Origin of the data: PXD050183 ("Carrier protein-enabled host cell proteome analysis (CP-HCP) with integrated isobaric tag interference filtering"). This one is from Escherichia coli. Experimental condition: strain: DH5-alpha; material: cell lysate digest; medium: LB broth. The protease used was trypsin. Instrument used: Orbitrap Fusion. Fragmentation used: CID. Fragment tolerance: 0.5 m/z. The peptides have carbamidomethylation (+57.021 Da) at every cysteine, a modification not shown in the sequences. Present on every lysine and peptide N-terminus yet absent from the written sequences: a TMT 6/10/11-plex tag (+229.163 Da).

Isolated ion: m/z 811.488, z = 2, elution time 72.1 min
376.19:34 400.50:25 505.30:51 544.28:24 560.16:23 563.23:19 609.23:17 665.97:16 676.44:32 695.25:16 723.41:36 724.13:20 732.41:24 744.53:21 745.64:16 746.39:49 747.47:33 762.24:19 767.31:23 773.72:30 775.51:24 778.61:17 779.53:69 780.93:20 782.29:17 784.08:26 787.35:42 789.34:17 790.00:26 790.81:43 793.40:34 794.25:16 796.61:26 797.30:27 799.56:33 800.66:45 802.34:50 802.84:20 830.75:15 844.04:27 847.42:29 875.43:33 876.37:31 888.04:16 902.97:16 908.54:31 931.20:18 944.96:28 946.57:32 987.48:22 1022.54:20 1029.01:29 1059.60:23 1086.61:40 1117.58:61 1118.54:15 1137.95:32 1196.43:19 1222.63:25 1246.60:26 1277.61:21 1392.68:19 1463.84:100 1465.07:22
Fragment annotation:
mz,ion
376.19,y1
505.30,y2
563.23,b3
676.44,b4
775.51,b5
802.34,parent-H2O(2+)
847.42,y5
946.57,y6
1059.60,y7
1117.58,b8
1118.54,b8 M+1
1222.63,y8
1246.60,b9
Candidate: GIYLVNLDEK (prob. 99%)
PTMs: only the fixed ones
Formula: C69[13C]8H126N14[15N]2O21
Share of listed intensity explained: 23%
Cleavages seen: 6 of 9
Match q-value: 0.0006
Protein: D-allose-binding periplasmic protein (alsB, P39265)
Position in protein: 107-116
Taxon: Escherichia coli
Order not fixed by the main ion series: G1-I2, N6-D8